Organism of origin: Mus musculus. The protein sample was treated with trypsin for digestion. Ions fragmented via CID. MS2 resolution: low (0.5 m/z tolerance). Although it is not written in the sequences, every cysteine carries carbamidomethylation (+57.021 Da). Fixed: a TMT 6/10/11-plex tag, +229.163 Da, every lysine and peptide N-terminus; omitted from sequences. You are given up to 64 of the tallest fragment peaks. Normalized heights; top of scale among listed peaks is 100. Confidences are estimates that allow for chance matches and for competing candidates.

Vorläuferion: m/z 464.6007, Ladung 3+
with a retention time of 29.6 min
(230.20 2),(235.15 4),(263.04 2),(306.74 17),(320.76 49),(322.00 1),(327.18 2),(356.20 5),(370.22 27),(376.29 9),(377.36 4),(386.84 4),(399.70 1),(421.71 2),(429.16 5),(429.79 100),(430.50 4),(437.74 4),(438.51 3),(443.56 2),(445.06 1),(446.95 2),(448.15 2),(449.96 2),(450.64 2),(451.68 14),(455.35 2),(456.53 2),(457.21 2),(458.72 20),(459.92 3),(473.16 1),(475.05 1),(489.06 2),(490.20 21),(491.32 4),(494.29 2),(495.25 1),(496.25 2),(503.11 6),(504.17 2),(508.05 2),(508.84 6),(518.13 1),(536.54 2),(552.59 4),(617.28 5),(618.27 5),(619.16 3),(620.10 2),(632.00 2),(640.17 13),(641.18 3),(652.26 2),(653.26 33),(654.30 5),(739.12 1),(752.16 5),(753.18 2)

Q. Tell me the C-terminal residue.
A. That is lysine (K).

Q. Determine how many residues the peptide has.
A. Peptide length = 7 residues.

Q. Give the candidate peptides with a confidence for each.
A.
  CIHVYNK, 0.95

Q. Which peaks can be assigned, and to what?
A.
376.29 → y1
490.20 → y2
653.26 → y3
503.11 → b2
640.17 → b3
320.76 → b3 2+
370.22 → b4 2+
451.68 → b5 2+
508.84 → b6 2+
458.72 → precursor-H2O 3+
491.32 → y2 isotope
504.17 → b2 isotope
641.18 → b3 isotope
654.30 → y3 isotope